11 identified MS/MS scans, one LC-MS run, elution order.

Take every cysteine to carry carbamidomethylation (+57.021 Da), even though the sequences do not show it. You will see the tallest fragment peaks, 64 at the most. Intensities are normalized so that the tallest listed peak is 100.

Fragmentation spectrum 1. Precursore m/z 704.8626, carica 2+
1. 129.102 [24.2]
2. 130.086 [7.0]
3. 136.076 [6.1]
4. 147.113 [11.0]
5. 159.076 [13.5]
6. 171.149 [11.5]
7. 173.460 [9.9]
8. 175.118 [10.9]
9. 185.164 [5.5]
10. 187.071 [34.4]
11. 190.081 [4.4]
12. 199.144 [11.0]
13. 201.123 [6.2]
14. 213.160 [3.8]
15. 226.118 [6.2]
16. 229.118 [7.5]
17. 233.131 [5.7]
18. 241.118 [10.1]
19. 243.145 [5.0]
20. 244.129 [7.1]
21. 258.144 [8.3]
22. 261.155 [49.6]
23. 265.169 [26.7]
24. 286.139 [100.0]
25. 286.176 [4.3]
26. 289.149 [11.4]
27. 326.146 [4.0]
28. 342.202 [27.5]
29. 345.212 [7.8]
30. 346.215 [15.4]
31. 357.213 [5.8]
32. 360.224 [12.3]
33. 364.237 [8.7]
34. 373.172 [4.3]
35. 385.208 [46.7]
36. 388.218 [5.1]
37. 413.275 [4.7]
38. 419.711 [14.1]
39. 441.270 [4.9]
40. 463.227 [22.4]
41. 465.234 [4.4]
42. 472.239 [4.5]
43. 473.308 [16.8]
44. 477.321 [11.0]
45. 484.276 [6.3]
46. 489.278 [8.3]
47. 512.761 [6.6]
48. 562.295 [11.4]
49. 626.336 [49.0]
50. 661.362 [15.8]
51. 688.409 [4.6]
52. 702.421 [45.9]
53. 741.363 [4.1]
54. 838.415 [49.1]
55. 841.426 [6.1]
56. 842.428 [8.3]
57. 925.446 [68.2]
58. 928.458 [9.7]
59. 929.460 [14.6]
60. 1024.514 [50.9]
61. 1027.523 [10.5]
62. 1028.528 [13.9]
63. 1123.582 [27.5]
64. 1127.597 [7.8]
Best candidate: DAVVVSPDHGGVTR (confidence 99%)
Assignments: 175.118 y1, 489.278 y5, 626.336 y6, 741.363 y7, 838.415 y8, 419.711 y8^2, 925.446 y9, 463.227 y9^2, 1024.514 y10, 512.761 y10^2, 1123.582 y11, 562.295 y11^2, 187.071 b2, 286.139 b3, 385.208 b4, 484.276 b5, 159.076 a2, 258.144 a3, 357.213 a4, 171.149 int VV-CO, 199.144 int VV, 201.123 int VT, 286.176 int VVS

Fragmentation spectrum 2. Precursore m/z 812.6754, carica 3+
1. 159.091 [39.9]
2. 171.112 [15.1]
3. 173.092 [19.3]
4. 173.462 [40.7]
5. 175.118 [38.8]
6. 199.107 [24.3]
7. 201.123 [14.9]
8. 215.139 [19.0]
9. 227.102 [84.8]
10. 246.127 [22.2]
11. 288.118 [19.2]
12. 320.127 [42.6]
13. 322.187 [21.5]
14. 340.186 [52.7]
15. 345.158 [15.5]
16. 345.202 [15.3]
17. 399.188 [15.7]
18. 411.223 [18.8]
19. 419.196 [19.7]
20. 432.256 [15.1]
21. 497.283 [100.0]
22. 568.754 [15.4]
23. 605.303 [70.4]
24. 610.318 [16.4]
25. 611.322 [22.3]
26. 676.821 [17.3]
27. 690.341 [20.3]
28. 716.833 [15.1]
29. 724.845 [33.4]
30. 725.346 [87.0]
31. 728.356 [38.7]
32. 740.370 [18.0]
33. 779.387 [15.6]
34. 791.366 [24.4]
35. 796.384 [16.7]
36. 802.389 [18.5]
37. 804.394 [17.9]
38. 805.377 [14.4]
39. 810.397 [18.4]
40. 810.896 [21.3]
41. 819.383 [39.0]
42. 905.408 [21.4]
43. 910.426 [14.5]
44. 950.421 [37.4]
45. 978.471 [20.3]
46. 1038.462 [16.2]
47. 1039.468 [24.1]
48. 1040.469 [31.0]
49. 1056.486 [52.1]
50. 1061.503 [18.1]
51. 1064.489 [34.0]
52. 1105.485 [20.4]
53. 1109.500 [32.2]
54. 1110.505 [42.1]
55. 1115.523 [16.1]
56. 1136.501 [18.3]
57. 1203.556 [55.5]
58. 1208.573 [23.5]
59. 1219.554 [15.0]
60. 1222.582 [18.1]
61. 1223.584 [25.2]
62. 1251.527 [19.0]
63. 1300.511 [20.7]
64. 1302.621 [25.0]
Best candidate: IGETHEGDSQMDWMEEEKER (confidence 90%)
Assignments: 175.118 y1, 432.256 y3, 690.341 y5, 819.383 y6, 950.421 y7, 1136.501 y8, 568.754 y8^2, 1251.527 y9, 171.112 b2, 1300.511 b12, 159.091 Imm-W

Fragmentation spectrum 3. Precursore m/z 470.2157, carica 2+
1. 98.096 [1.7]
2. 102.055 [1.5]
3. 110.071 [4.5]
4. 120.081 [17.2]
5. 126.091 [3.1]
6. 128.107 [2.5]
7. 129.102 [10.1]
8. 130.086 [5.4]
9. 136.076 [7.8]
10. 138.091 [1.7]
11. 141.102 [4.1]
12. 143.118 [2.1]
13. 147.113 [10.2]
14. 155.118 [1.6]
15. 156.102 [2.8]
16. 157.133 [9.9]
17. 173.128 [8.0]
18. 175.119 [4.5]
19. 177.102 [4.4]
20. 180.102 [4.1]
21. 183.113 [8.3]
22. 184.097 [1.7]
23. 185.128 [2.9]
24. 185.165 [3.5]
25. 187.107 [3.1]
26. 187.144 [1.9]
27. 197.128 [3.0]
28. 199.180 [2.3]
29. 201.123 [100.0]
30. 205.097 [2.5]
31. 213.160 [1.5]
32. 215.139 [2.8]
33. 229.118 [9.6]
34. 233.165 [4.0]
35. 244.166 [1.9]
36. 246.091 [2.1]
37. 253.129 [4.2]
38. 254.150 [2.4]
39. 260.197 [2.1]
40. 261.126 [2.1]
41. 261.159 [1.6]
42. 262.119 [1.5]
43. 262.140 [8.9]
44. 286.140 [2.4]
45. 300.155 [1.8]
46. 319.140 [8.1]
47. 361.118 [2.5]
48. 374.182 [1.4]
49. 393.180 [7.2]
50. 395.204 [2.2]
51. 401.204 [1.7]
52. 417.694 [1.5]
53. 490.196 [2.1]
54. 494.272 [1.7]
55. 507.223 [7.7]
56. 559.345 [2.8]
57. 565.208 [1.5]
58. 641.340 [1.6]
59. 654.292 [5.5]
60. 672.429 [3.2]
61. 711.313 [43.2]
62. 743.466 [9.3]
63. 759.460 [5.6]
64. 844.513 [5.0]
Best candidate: DLGFNMDK (confidence 99%)
Assignments: 147.113 y1, 262.140 y2, 393.180 y3, 507.223 y4, 654.292 y5, 711.313 y6, 229.118 b2, 286.140 b3, 129.102 y1-H2O, 130.086 y1-NH3, 490.196 y4-NH3, 319.140 y5-NH3^2, 201.123 a2, 177.102 int GF-CO, 205.097 int GF, 246.091 int NM, 262.119 int FN, 361.118 int NMD, 120.081 Imm-F

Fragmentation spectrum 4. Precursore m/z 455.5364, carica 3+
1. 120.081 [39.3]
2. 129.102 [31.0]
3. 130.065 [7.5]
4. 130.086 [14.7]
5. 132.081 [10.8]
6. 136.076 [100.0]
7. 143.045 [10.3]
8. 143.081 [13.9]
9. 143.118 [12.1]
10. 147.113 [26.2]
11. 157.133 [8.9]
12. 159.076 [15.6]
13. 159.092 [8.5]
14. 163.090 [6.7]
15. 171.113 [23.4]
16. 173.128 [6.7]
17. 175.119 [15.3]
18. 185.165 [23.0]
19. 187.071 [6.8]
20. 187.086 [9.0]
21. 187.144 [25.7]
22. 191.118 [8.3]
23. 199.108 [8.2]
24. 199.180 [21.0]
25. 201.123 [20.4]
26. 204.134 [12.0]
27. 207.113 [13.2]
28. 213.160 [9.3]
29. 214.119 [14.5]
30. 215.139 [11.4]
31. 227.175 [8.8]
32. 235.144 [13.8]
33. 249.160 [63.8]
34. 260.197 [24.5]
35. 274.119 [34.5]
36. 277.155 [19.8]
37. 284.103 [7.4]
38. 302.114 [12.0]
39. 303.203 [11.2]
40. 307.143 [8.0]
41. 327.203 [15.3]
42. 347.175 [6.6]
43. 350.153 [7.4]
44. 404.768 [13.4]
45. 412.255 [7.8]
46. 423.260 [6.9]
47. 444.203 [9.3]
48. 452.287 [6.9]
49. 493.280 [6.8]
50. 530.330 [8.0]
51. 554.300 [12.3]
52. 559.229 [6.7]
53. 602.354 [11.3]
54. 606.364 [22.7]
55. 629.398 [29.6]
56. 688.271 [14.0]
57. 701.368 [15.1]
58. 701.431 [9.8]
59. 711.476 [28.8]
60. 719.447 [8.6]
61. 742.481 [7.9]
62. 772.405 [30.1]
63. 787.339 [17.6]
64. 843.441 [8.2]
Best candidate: DWLYVEDHCK (confidence 99%)
Assignments: 147.113 y1, 307.143 y2, 444.203 y3, 559.229 y4, 688.271 y5, 787.339 y6, 302.114 b2, 129.102 y1-H2O, 130.086 y1-NH3, 284.103 b2-H2O, 274.119 a2, 136.076 Imm-Y, 159.092 Imm-W

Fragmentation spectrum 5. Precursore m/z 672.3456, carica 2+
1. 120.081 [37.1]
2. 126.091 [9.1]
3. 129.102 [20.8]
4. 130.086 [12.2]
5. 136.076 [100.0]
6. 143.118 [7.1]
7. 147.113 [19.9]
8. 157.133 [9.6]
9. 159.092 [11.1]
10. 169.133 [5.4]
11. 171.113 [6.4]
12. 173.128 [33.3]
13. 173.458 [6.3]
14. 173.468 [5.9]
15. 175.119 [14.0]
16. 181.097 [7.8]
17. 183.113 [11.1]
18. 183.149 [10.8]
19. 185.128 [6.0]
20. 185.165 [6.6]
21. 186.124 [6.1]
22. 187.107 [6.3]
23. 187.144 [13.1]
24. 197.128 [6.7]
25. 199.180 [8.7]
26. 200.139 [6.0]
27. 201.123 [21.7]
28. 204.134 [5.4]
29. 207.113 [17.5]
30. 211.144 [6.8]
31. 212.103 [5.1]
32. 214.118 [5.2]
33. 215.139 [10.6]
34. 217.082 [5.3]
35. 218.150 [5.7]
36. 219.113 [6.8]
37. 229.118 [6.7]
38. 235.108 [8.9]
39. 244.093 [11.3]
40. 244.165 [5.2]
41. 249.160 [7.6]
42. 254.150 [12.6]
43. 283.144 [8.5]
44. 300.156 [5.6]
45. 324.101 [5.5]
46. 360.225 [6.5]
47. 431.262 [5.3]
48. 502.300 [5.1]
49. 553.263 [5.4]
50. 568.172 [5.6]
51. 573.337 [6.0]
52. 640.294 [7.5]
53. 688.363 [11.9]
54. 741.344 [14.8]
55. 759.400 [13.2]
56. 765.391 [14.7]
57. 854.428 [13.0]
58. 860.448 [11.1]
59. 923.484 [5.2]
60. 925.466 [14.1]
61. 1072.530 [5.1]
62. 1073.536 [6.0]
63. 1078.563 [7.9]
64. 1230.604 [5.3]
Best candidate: ISGYNIYTDGLK (confidence 90%)
Assignments: 147.113 y1, 923.484 y8, 1230.604 y11, 201.123 b2, 129.102 y1-H2O, 130.086 y1-NH3, 183.113 b2-H2O, 173.128 a2, 136.076 Imm-Y

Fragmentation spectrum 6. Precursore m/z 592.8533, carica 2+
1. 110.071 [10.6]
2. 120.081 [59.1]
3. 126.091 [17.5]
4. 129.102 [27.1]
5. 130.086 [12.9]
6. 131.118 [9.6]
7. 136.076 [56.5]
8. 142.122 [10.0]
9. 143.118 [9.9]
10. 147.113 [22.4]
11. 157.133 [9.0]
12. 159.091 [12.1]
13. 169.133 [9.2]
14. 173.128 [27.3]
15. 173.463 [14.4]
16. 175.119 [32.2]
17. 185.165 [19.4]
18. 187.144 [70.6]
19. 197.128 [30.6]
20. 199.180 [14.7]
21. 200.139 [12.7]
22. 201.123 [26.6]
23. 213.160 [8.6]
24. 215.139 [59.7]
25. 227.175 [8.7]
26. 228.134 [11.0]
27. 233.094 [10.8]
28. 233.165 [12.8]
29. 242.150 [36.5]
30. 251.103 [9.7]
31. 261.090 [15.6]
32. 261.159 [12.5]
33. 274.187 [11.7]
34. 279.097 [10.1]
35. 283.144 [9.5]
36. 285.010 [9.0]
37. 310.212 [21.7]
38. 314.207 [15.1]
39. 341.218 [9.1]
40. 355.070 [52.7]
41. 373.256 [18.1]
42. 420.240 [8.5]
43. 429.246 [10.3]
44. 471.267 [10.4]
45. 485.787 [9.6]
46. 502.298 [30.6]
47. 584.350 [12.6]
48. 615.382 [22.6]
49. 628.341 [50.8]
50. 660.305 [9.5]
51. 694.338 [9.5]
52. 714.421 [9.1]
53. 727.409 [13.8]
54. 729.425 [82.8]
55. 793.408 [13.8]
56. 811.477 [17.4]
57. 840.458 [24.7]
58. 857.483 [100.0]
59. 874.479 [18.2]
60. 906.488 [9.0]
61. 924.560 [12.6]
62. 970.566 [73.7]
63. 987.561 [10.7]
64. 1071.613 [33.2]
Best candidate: ITIQNLEVVR (confidence 99%)
Assignments: 175.119 y1, 274.187 y2, 373.256 y3, 502.298 y4, 615.382 y5, 729.425 y6, 857.483 y7, 429.246 y7^2, 970.566 y8, 485.787 y8^2, 1071.613 y9, 215.139 b2, 840.458 y7-NH3, 420.240 y7-H2O^2, 197.128 b2-H2O, 310.212 b3-H2O, 187.144 a2, 200.139 int NL-CO, 228.134 int NL, 242.150 int IQ

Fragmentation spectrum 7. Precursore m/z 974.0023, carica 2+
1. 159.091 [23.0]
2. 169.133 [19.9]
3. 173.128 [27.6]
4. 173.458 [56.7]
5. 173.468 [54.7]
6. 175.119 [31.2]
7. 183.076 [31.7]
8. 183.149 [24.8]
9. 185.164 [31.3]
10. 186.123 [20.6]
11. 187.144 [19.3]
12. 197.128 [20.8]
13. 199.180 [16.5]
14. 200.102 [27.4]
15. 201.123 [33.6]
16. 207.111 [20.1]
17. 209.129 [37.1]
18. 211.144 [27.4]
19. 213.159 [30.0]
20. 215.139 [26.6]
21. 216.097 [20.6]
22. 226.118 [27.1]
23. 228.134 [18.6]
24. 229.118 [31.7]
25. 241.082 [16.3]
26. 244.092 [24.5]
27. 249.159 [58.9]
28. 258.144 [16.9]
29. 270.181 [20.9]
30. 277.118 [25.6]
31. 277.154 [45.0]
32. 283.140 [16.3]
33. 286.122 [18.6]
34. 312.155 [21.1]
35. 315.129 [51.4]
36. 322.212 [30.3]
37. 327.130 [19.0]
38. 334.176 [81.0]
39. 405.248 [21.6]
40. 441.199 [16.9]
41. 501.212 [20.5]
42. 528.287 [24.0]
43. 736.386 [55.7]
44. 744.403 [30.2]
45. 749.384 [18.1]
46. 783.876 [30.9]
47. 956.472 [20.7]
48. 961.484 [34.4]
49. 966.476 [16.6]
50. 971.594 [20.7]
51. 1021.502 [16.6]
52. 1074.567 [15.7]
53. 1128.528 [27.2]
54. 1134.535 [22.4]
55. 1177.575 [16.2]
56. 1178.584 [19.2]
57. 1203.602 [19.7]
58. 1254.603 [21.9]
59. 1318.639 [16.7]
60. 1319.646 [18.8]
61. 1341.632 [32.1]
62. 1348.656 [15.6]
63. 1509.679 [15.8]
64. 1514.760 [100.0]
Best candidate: YIGVPVDEIGYNQPAGVR (confidence 90%)
Assignments: 175.119 y1, 961.484 y9, 1074.567 y10, 1203.602 y11, 1318.639 y12, 1514.760 y14, 277.154 b2, 334.176 b3, 249.159 a2, 226.118 int PAG, 228.134 int AGV, 270.181 int IGV, 312.155 int PVD, 441.199 int PVDE, 1319.646 y12+i

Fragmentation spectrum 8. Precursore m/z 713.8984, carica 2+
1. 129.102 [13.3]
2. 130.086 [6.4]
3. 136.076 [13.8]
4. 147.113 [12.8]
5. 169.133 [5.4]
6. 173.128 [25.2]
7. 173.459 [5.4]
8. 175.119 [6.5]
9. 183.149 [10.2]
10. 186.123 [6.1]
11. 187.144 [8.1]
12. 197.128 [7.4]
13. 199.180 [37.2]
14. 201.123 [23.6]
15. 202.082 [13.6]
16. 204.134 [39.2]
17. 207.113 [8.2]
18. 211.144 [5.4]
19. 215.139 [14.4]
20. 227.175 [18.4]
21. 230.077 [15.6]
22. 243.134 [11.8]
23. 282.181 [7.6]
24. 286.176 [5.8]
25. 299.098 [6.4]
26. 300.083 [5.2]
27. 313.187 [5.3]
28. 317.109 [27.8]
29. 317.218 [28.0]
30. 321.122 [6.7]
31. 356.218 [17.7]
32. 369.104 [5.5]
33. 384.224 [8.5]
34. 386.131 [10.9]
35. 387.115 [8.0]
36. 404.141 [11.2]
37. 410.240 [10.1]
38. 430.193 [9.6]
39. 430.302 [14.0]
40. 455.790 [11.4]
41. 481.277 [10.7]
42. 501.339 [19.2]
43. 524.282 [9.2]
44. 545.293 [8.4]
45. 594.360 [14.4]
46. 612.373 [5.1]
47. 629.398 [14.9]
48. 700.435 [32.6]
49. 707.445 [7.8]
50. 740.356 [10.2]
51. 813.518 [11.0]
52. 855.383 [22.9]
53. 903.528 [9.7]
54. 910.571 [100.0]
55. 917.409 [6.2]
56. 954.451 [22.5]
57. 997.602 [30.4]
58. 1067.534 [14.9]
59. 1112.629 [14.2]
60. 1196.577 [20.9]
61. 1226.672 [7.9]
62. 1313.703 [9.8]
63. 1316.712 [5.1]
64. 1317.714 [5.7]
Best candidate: ISNDSPIAQALLGK (confidence 98%)
Assignments: 147.113 y1, 204.134 y2, 317.218 y3, 430.302 y4, 501.339 y5, 629.398 y6, 700.435 y7, 813.518 y8, 910.571 y9, 455.790 y9^2, 997.602 y10, 1112.629 y11, 1226.672 y12, 1313.703 y13, 201.123 b2, 430.193 b4, 129.102 y1-H2O, 130.086 y1-NH3, 186.123 y2-H2O, 612.373 y6-NH3, 173.128 a2, 183.149 int PI-CO, 199.180 int LL-CO, 202.082 int SN, 211.144 int PI, 227.175 int LL, 230.077 int ND, 282.181 int PIA, 299.098 int SND-H2O, 313.187 int IAQ, 317.109 int SND, 384.224 int IAQA, 404.141 int SNDS, 410.240 int PIAQ, 481.277 int PIAQA, 594.360 int PIAQAL

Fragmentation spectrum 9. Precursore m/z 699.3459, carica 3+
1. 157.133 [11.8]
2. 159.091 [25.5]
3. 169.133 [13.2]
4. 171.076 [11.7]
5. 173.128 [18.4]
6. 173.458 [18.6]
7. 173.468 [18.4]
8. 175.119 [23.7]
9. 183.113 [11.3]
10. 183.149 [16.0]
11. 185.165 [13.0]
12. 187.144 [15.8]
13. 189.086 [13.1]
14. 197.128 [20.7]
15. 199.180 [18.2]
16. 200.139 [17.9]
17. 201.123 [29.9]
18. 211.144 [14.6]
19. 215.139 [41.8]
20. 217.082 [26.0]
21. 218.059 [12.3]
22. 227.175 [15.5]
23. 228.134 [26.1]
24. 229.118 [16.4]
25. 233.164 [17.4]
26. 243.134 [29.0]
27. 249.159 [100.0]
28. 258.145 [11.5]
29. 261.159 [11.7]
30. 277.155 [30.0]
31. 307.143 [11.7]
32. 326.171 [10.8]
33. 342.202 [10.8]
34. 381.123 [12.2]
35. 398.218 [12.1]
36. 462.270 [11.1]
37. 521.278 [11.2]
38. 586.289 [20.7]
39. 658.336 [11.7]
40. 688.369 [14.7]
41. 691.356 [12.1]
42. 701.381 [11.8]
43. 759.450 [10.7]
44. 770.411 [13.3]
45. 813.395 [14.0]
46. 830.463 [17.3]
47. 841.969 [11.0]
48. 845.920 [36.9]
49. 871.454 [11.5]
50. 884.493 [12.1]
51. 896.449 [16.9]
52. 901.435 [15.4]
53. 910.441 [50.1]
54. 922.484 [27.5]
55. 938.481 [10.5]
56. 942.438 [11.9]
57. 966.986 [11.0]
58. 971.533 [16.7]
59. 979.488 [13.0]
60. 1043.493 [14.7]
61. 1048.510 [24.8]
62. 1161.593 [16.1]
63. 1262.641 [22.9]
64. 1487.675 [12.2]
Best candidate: YLEGEELTIDEIKDCIR (confidence 99%)
Assignments: 175.119 y1, 691.356 y5, 1161.593 y9, 1262.641 y10, 688.369 y11^2, 845.920 y14^2, 910.441 y15^2, 966.986 y16^2, 277.155 b2, 901.435 y15-H2O^2, 249.159 a2, 1048.510 precursor^2

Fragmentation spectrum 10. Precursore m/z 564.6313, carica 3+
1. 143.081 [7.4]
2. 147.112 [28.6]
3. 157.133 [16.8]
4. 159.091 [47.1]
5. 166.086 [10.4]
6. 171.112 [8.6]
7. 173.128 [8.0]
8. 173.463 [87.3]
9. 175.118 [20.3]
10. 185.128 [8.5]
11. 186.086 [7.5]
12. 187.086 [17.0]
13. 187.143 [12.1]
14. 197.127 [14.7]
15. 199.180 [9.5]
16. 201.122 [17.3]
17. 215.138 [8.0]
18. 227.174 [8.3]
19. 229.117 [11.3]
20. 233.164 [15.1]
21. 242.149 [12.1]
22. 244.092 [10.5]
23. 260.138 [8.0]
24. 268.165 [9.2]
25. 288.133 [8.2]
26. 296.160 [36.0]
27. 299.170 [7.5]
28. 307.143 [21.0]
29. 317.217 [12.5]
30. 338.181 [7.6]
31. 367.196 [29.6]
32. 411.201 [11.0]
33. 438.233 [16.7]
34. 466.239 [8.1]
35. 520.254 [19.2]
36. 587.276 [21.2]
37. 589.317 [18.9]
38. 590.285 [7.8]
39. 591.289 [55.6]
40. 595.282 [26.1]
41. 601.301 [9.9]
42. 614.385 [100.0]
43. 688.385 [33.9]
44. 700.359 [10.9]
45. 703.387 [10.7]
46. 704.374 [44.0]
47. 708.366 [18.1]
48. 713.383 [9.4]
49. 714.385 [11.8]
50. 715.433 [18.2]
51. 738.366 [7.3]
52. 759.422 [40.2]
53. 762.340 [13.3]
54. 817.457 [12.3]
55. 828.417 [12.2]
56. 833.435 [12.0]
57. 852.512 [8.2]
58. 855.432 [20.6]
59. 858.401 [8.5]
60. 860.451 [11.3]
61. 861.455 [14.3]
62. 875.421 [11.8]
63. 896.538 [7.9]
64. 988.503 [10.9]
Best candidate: AGNYQIDLLLANVCK (confidence 99%)
Assignments: 147.112 y1, 307.143 y2, 520.254 y4, 591.289 y5, 704.374 y6, 817.457 y7, 762.340 b7, 875.421 b8, 988.503 b9, 858.401 b8-NH3

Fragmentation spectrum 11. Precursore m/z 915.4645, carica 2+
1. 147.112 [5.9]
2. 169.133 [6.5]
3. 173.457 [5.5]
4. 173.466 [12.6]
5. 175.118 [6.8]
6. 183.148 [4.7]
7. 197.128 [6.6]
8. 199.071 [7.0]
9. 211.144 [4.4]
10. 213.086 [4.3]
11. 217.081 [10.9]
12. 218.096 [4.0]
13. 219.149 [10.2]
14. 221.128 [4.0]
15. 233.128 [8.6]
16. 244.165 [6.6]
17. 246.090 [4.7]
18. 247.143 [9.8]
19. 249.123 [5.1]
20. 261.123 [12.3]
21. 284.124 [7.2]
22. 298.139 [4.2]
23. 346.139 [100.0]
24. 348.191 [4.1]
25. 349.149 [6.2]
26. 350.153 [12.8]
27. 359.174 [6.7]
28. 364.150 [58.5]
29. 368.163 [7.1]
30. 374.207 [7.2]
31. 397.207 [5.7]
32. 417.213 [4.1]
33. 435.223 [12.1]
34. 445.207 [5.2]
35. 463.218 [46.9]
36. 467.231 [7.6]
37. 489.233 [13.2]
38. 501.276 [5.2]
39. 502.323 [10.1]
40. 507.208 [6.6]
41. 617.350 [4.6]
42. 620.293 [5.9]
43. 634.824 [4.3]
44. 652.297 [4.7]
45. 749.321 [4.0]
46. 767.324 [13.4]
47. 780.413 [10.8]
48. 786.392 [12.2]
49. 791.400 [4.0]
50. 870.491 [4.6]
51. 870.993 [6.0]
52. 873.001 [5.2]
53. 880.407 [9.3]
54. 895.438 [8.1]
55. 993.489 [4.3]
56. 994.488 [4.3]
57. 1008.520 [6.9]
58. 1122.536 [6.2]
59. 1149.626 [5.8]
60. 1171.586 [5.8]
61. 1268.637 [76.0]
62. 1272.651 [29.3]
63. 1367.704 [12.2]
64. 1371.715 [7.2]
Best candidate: DTFVVPYIDYDLLEK (confidence 99%)
Assignments: 147.112 y1, 502.323 y4, 617.350 y5, 780.413 y6, 895.438 y7, 1008.520 y8, 1171.586 y9, 1268.637 y10, 634.824 y10^2, 1367.704 y11, 217.081 b2, 364.150 b3, 463.218 b4, 199.071 b2-H2O, 346.139 b3-H2O, 445.207 b4-H2O, 435.223 a4, 169.133 int VP-CO, 197.128 int VP, 219.149 int FV-CO, 221.128 int TF-CO, 233.128 int PY-CO, 247.143 int FV, 249.123 int TF, 261.123 int PY, 348.191 int TFV, 374.207 int PYI, 489.233 int PYID, 507.208 int IDYD, 652.297 int PYIDY, 767.324 int PYIDYD

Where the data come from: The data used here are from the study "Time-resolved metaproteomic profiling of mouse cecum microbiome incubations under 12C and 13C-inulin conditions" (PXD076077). Protease used: trypsin. Instrument and fragmentation method: Orbitrap Fusion, HCD.